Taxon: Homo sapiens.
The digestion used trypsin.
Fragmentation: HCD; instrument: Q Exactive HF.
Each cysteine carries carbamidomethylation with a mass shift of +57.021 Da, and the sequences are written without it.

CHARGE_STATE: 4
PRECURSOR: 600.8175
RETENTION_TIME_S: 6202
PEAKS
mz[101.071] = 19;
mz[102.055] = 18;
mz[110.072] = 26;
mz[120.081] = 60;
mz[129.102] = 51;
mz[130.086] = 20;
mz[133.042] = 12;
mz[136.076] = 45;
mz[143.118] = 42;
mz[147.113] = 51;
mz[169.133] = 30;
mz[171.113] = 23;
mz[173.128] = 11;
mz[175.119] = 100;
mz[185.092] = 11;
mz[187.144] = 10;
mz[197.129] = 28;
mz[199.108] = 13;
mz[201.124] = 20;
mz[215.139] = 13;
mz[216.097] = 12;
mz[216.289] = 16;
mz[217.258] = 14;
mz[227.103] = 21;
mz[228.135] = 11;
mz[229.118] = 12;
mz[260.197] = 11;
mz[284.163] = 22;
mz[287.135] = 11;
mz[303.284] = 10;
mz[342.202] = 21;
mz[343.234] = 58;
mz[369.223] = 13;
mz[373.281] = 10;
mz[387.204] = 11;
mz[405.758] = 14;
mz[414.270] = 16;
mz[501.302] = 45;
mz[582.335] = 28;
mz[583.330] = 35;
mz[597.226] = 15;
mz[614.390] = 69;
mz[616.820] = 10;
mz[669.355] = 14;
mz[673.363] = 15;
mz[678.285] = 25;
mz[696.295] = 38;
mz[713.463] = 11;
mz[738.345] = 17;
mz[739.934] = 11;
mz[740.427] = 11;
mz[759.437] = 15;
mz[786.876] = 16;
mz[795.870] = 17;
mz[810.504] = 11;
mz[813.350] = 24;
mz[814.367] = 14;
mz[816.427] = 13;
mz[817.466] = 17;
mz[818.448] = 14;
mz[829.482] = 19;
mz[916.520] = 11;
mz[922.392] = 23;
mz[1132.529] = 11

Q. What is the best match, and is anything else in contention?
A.
* DQDHTVPEPLKNESPVISAPVK [firm]

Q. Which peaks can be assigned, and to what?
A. {"Imm-Q": 101.071, "Imm-E": 102.055, "Imm-H": 110.072, "y1-H2O": 129.102, "y1-NH3": 130.086, "y1": 147.113, "a2": 216.097, "internal SPV": 284.163, "y3": 343.234, "y8++": 405.758, "y4": 414.270, "y5": 501.302, "b5": 597.226, "y6": 614.390, "internal PLKNES": 669.355, "b6-H2O": 678.285, "b6": 696.295, "y7": 713.463, "y14++": 739.934, "b14-H2O++": 786.876, "b14++": 795.870, "y8": 810.504, "b8": 922.392, "b10": 1132.529}

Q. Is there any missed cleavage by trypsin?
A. Uncut after K11; total 1.

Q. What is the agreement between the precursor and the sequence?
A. The deviation from the calculated m/z of 600.8156 is +3.2 ppm.